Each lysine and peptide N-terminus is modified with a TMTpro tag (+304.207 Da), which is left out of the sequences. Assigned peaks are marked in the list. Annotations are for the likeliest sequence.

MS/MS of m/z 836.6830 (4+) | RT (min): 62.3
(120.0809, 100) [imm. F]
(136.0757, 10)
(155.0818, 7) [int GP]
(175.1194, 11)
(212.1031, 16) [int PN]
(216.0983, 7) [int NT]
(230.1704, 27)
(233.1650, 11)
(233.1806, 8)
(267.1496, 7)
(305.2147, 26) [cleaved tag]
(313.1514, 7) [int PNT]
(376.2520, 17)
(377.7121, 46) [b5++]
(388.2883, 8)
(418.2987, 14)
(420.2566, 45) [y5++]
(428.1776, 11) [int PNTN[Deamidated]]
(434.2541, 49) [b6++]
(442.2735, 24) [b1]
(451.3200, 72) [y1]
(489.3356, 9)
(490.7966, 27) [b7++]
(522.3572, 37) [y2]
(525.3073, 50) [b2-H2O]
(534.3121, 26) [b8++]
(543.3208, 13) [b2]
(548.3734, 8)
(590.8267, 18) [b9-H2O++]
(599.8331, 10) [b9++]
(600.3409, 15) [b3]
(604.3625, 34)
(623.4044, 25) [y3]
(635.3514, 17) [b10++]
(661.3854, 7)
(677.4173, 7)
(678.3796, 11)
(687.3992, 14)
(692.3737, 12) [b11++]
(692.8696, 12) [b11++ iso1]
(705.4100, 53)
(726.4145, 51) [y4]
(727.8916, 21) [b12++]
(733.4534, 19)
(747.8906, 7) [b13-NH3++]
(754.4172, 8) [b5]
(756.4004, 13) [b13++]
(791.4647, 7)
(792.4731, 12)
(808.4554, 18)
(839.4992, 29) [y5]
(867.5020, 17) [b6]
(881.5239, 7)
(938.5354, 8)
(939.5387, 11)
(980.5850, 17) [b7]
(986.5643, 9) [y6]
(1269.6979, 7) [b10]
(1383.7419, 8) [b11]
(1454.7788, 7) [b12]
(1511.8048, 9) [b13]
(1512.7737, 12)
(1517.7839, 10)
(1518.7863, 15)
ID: HTGPGILSMANAGPNTN[Deamidated]GSQFFICTAK
Confidence in the match: 0.50
Not ruled out: HTGPGILSMANAGPNTNGSQFFICTAK selected as M+1 (prob. 0.30); HTGPGILSMANAGPN[Deamidated]TNGSQFFICTAK (prob. 0.10); none of these (prob. 0.10)
A deamidated peptide is hard to tell from a heavier isotope of the unmodified one.
Protein: Peptidyl-prolyl cis-trans isomerase A (PPIA, P62937)
Position in protein: 92-118
Protein's organism: Homo sapiens
Measured neutral mass: 3342.703 Da

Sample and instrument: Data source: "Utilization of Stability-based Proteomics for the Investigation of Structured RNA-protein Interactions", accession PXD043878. Sample origin: Homo sapiens. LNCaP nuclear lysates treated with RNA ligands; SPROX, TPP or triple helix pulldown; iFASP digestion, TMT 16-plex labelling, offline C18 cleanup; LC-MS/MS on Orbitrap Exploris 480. Conditions of this sample: strain: LNCaP; material: nuclear lysate. The proteins underwent trypsin digestion. Acquired on Orbitrap Exploris 480 with HCD.